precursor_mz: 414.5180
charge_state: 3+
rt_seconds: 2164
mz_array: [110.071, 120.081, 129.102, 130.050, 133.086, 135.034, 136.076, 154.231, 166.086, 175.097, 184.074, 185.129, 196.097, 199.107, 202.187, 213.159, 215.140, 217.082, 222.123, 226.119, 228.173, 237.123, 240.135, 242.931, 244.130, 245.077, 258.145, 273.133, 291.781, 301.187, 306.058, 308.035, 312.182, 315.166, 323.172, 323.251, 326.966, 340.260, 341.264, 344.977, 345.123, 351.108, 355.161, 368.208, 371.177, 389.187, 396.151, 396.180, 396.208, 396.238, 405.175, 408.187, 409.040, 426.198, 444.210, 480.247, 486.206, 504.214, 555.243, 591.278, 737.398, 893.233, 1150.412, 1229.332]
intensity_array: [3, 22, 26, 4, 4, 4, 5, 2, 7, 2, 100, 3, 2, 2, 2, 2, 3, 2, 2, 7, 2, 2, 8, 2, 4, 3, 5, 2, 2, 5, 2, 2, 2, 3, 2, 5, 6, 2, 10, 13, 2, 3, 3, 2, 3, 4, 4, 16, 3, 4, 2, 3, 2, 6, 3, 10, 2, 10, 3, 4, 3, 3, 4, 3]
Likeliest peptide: KEMDEEDKAF
Probability correct: 0.99
Modified residues: none
Calculated monoisotopic mass: 1240.5282 Da
Backbone bonds with an ion: 6 of 9
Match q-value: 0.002
Taxon: Homo sapiens
Measured neutral mass: 1240.532 Da
Order not fixed by the main ion series: K1-E2, D7-K8
Ion assignments: 120.081 (immonium F), 166.086 (y1), 237.123 (y2), 240.135 (b2-H2O), 258.145 (b2), 371.177 (b3-H2O), 389.187 (b3), 480.247 (y4), 486.206 (b4-H2O), 504.214 (b4), 591.278 (y5-H2O)

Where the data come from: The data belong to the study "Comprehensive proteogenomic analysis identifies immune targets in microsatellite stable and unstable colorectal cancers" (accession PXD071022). Sampled organism(s): Homo sapiens. Conditions of this sample: material: primary tumor tissue (large intestine); clinical group: colorectal adenocarcinoma; extract: HLA class I peptides (W6/32 immunoprecipitation). Measurement was carried out with no protease digestion. MS instrument: Orbitrap Ascend.